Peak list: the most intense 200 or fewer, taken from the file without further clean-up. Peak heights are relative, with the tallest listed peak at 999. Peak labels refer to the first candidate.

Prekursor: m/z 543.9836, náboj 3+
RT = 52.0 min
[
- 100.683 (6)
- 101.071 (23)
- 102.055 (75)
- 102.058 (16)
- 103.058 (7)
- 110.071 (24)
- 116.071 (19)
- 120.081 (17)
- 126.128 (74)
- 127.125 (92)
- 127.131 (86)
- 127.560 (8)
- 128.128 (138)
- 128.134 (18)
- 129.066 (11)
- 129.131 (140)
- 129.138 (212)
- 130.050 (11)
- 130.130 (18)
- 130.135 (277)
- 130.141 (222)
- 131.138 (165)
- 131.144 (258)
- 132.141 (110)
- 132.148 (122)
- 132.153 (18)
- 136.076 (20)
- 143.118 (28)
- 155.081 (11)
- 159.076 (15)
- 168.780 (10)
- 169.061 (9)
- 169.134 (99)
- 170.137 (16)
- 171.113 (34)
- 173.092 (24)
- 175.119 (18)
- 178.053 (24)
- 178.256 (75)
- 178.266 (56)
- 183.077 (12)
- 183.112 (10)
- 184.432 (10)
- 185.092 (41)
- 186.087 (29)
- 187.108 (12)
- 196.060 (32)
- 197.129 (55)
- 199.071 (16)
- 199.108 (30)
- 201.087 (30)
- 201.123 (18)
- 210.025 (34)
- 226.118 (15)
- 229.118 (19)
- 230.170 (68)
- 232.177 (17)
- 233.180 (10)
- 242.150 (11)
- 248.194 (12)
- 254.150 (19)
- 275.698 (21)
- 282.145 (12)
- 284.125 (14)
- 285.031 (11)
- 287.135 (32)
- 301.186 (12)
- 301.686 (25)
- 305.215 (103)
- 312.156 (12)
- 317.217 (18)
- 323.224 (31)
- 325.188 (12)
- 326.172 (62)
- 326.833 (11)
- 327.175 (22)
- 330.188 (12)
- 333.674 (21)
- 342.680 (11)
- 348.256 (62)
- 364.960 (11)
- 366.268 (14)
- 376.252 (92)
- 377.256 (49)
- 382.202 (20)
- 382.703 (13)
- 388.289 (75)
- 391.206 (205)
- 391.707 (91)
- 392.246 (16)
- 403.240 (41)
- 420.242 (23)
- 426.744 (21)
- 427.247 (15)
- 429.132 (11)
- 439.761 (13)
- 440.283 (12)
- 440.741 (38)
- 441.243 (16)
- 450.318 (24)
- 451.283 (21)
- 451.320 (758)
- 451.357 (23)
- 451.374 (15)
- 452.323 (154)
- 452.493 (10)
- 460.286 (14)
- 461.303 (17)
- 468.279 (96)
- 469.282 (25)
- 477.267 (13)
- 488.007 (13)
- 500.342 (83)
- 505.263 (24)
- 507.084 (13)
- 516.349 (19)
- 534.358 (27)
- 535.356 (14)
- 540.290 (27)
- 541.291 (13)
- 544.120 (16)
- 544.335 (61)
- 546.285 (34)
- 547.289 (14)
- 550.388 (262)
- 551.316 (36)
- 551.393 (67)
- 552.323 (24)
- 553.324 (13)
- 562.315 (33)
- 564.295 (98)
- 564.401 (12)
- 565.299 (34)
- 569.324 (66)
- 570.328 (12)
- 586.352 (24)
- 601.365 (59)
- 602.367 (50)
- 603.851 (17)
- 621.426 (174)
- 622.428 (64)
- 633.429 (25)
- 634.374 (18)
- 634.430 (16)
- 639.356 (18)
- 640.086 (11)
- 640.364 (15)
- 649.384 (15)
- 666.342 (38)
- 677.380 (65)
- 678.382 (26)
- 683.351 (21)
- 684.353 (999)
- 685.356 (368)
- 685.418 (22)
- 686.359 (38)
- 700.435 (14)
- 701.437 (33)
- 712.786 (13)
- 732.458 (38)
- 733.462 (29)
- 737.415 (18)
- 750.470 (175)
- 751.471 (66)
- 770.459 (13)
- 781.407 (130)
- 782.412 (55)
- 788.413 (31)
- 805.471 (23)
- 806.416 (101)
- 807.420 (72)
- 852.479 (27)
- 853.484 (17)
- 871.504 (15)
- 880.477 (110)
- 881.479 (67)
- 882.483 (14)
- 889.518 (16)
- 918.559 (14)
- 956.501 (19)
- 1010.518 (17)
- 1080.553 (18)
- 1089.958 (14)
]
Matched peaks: 451.32 y1+ +K(+304.21), 550.39 y2+ +V, 275.70 y2++, 621.43 y3+ +A, 750.47 y4+ +E, 468.28 b1+ +(+304.21)-Y, 569.32 b2+ +T, 684.35 b3+ +D, 781.41 b4+ +P, 880.48 b5+ +V, 1080.55 b7+ +EA, 732.46 y4-H2O+, 551.32 b2-H2O+, 666.34 b3-H2O+, 440.28 a1+, 852.48 a5+, 143.12 int AV-CO, 169.13 int PV-CO, 171.11 int AV, 173.09 int EA-CO, 183.08 int EA-H2O, 197.13 int PV, 201.09 int EA, 201.12 int VE-CO, 229.12 int VE, 312.16 int DPV, 326.17 int PVE, 102.06 imm(E), 136.08 imm(Y), 305.22 tag ion, 126.13 tag reporter, 127.13 tag reporter, 127.13 tag reporter, 128.13 tag reporter, 128.13 tag reporter, 129.13 tag reporter, 129.14 tag reporter, 130.13 tag reporter, 130.14 tag reporter, 130.14 tag reporter, 131.14 tag reporter, 131.14 tag reporter, 132.14 tag reporter, 132.15 tag reporter, 132.15 tag reporter, 103.06 imm(E) isotope, 170.14 int PV-CO isotope, 327.18 int PVE isotope, 452.32 y1+ isotope, 469.28 b1+ isotope, 551.39 y2+ isotope, 552.32 b2-H2O+ isotope, 553.32 b2-H2O+ 2nd isotope, 570.33 b2+ isotope, 622.43 y3+ isotope, 685.36 b3+ isotope, 686.36 b3+ 2nd isotope, 733.46 y4-H2O+ isotope, 751.47 y4+ isotope, 782.41 b4+ isotope, 853.48 a5+ isotope, 881.48 b5+ isotope, 882.48 b5+ 2nd isotope
Potential peptides:
* (+304.21)-YTDPVEAVK(+304.21) (confidence 0.99)
Formula: C62[13C]14H122N12[15N]4O22; Error: +1.2 ppm; Matched intensity: 67%; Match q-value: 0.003; From protein: Succinyl-CoA:3-ketoacid coenzyme A transferase 1, mitochondrial (Oxct1, Q9D0K2); Location: 43-51; Protein's organism: Mus musculus; Neutral mass: 1628.929 Da; Peptide ends: one end was not made by the enzyme

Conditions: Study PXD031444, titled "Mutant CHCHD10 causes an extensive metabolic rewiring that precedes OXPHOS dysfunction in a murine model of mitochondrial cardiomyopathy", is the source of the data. The sample was obtained from Mus musculus. Cleaved with trypsin. Instrument: Orbitrap Fusion Lumos (fragmentation by HCD).